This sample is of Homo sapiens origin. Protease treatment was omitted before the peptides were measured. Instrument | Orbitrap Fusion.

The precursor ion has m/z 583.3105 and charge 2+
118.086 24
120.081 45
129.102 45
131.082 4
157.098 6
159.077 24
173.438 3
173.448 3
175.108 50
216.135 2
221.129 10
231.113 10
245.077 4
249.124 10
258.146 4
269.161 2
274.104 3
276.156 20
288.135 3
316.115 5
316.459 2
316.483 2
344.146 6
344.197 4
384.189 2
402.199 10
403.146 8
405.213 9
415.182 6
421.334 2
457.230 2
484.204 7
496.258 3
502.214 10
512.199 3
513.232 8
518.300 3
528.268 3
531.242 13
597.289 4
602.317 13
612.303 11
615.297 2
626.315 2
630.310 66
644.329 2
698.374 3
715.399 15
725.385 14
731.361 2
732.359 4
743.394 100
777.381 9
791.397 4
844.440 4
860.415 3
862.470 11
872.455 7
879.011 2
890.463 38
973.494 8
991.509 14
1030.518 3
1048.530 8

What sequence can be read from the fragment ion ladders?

Neutral precursor mass: 1164.606 Da, from m/z 583.3105 at charge 2+.

y series, reading in from the C-terminus, initial value water plus a proton (19.018):
y1 118.086: +99.068 = V
y2 175.108: +57.022 = G
y3 276.156: +101.048 = T
Remainder from the last y ion to MH+: 889.46 = a gap (residues unknown)

From a start of one proton (1.007), the b ions read from the N-terminal end:
b2 216.135: +215.128 = a gap consistent with K + S
b? 402.199: +186.064 = a gap consistent with W, or A + D, or E + G
b? 531.242: +129.043 = E
b? 630.310: +99.068 = V
b? 743.394: +113.084 = L/I
b? 890.463: +147.069 = F
b? 991.509: +101.046 = T
b? 1048.530: +57.021 = G
From: last b ion; to: whole peptide (MH+ - H2O); difference: 99.07 = V

These singly charged ions give only part of the sequence: {215.128}{186.064}EVLFTGV. Leu and Ile weigh the same, so both are written L.

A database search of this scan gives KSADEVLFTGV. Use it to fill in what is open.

The gap of 215.128 is KS, calculated 215.127.
The gap of 186.064 is AD, calculated 186.064.
The peptide's calculated mass is 1164.603 Da.

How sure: 0.99
Assigned peaks: 743.394 = b7; 630.310 = b6; 175.108 = y2; 120.081 = immonium F; 890.463 = b8; 159.077 = SA internal; 118.086 = y1; 276.156 = y3; 715.399 = a7; 725.385 = b7-H2O; 991.509 = b9; 531.242 = b5; 602.317 = a6; 862.470 = a8; 612.303 = b6-H2O; 402.199 = b4; 221.129 = FT-CO internal; 249.124 = FT internal; 231.113 = FT-H2O internal; 405.213 = y4-H2O; 1048.530 = b10; 403.146 = SADE internal; 973.494 = b9-H2O; 513.232 = b5-H2O; 872.455 = b8-H2O; 415.182 = ADEV internal; 344.146 = DEV internal; 157.098 = y2-H2O; 316.115 = ADE internal; 131.082 = SA-CO internal; 245.077 = DE internal; 258.146 = y3-H2O; 1030.518 = b10-H2O; 518.300 = y5-H2O; 274.104 = SAD internal; 496.258 = b9^2; 384.189 = b4-H2O; 457.230 = DEVL internal; 216.135 = b2; 269.161 = b3-H2O